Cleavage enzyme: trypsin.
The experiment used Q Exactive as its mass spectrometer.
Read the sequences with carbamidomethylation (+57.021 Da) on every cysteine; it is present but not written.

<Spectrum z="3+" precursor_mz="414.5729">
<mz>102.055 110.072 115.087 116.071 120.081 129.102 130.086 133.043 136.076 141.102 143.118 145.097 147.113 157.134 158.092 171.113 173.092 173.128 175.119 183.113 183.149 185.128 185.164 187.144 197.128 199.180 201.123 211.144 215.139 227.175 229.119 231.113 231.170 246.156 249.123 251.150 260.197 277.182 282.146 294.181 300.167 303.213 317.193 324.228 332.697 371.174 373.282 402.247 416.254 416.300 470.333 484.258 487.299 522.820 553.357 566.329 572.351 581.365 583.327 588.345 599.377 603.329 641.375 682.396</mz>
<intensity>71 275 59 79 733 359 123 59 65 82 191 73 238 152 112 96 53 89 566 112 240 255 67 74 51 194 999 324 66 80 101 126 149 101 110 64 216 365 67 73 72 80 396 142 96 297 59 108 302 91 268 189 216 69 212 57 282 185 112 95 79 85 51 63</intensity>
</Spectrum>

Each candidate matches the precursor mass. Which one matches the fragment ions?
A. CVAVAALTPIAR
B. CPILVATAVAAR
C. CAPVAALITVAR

B, i.e. CPILVATAVAAR.

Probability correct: 0.99
Annotated peaks: 175.119 [y(1)], 246.156 [y(2)], 317.193 [y(3)], 487.299 [y(5)], 588.345 [y(6)], 371.174 [b(3)], 484.258 [b(4)], 583.327 [b(5)], 158.092 [y(1)-NH3], 300.167 [y(3)-NH3], 641.375 [y(7)-H2O], 133.043 [a(1)], 324.228 [int. PIL]